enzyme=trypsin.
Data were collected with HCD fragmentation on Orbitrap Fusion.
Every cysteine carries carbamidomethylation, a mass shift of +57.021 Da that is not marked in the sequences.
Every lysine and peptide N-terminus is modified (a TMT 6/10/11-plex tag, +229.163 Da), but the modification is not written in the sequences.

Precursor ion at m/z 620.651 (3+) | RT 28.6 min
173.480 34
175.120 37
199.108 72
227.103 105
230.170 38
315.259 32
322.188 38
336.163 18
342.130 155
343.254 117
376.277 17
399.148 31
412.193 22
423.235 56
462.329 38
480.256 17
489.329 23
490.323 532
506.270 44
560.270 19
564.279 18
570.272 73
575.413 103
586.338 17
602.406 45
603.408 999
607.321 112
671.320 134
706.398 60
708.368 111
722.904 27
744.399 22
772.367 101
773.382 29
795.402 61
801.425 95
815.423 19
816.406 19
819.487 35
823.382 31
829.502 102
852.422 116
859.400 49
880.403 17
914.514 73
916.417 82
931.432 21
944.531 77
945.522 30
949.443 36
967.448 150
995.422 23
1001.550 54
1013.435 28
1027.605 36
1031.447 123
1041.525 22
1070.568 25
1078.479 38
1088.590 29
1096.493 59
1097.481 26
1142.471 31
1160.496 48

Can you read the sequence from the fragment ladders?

With a charge of 3+, the precursor at m/z 620.651 amounts to 1858.931 Da as a neutral molecule.

Beginning at water plus a proton (19.018), read the y ions from the C-terminus:
y1 175.120: +156.102 = R
y2 322.188: +147.068 = F
y3 423.235: +101.047 = T
y4 570.272: +147.037 = M(+15.99)
y5 671.320: +101.048 = T
y6 772.367: +101.047 = T
y7 859.400: +87.033 = S
y8 916.417: +57.017 = G
y9 1031.447: +115.030 = D
y10 1160.496: +129.049 = E
Delta (MH+ - last y): 699.44 = a gap, left open

Reading the b ions from the N-terminus, with a proton (1.007) as the start:
b1 343.254: +342.247 = L/I with the terminal +229.16
b2 490.323: +147.069 = F
b3 603.408: +113.085 = L/I
b5 829.502: +226.094 = a gap that may be E + P (this step gives no order)
b6 944.531: +115.029 = D
b7 1001.550: +57.019 = G
b8 1088.590: +87.040 = S

Between the cleavages of b 603.408 and y 1160.496, by the precursor mass: 97.04 = P

Peptide: LFLPEDGSTTM[Oxidation]TFR | calculated mass: 1858.934 Da. Caveat: nothing in these steps tells L from I.

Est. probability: 0.99
Explained peaks: 603.408 b3, 490.323 b2, 342.130 internal PED, 967.448 y9-CH4SO, 671.320 y5, 1031.447 y9, 343.254 b1, 852.422 y8-CH4SO, 607.321 y5-CH4SO, 708.368 y6-CH4SO, 227.103 internal PE, 575.413 a3, 829.502 b5, 772.367 y6, 916.417 y8, 944.531 b6, 570.272 y4, 199.108 internal PE-CO, 795.402 y7-CH4SO, 1096.493 y10-CH4SO, 423.235 y3, 1001.550 b7, 859.400 y7, 1160.496 y10, 506.270 y4-CH4SO, 462.329 a2, 322.188 y2, 230.170 cleaved tag, 175.120 y1, 315.259 a1, 1142.471 y10-H2O, 1088.590 b8, 1013.435 y9-H2O, 1070.568 b8-H2O, 336.163 y5++